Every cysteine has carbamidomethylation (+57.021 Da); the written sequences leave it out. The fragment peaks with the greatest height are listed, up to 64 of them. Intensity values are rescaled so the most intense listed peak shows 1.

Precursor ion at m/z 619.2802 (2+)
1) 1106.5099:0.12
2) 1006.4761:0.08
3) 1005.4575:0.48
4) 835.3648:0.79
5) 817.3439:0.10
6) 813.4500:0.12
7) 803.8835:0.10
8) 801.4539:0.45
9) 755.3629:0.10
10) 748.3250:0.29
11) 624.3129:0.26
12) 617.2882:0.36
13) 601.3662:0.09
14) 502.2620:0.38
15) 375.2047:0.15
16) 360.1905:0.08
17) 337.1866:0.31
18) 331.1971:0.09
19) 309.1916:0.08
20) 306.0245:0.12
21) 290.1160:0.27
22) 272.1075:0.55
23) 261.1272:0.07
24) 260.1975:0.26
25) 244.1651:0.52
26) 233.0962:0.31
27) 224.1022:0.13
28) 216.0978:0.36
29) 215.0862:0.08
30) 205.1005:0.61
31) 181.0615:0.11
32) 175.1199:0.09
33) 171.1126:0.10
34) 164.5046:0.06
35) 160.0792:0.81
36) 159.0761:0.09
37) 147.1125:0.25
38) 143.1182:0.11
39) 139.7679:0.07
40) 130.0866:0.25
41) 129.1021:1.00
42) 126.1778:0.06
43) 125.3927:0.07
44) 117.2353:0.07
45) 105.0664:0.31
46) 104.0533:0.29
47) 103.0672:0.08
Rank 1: MTGLSMDGGGSPK (high)
Chemical formula: C49H84N14O19S2
Precursor error: -1.6 ppm
Share of listed intensity explained: 61%
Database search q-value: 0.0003
Source protein: Sodium/potassium-transporting ATPase subunit gamma (FXYD2, P54710)
Position in protein: 1-13
Order not fixed by the main ion series: none
Peaks accounted for:
147.1125  y1
244.1651  y2
331.1971  y3
502.2620  y6
617.2882  y7
748.3250  y8
835.3648  y9
1005.4575  y11
1106.5099  y12
233.0962  b2
290.1160  b3
129.1021  y1-H2O
130.0866  y1-NH3
817.3439  y9-H2O
215.0862  b2-H2O
272.1075  b3-H2O
205.1005  a2
143.1182  int. GL-CO
159.0761  int. TG
171.1126  int. GL
104.0533  Imm-M

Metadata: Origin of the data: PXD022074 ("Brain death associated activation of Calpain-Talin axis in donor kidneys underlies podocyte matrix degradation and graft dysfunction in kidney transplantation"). This sample is of Homo sapiens origin. Protease: trypsin. Spectra were acquired on Q Exactive HF.